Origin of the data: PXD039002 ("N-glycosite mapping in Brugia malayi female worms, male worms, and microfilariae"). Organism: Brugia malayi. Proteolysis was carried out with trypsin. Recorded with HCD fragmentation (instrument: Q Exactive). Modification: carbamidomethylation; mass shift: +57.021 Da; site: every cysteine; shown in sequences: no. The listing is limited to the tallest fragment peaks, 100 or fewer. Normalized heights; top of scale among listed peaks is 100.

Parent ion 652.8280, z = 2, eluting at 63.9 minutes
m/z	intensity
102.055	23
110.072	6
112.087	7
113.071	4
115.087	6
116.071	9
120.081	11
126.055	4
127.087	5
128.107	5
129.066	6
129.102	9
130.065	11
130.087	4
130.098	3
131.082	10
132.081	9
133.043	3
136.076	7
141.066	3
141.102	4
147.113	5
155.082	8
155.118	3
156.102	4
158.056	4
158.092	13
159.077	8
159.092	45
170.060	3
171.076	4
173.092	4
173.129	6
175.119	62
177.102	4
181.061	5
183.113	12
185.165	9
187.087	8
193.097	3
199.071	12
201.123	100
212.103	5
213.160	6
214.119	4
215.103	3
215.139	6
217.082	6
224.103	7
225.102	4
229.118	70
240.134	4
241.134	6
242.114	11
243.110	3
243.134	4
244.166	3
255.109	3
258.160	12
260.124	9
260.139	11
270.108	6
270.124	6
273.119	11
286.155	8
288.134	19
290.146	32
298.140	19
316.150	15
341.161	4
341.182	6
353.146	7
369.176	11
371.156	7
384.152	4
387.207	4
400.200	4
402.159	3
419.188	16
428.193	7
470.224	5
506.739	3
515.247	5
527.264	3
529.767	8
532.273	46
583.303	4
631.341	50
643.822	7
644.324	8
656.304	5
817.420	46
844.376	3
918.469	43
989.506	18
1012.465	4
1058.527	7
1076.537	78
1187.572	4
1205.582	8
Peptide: VESATWVLEDR
Probability: 0.99
PTMs: none
Calculated monoisotopic mass: 1303.6408 Da
Error: +0.5 ppm
Explained intensity: 77%
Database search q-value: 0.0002
Interpreted peaks:
102.055  imm E
112.087  imm R-NH3
131.082  SA-CO internal
141.066  SA-H2O internal
155.082  AT-H2O internal
158.092  y1-NH3
159.077  SA internal
159.092  imm W
173.092  AT internal
175.119  y1
185.165  VL-CO internal
199.071  ES-H2O internal
201.123  a2
213.160  VL internal
215.139  LE-CO internal
217.082  ES internal
229.118  b2
242.114  SAT-H2O internal
243.134  LE internal
258.160  WV-CO internal
260.124  SAT internal
260.139  TW-CO internal
270.124  TW-H2O internal
273.119  y2-NH3
286.155  WV internal
288.134  TW internal
290.146  y2
298.140  b3-H2O
316.150  b3
369.176  b4-H2O
402.159  y3-NH3
419.188  y3
470.224  b5-H2O
515.247  y4-NH3
529.767  y9-H2O++
532.273  y4
631.341  y5
643.822  prec-H2O++
644.324  prec-H2O++ iso1
656.304  b6-H2O
817.420  y6
918.469  y7
989.506  y8
1058.527  y9-H2O
1076.537  y9
1187.572  y10-H2O
1205.582  y10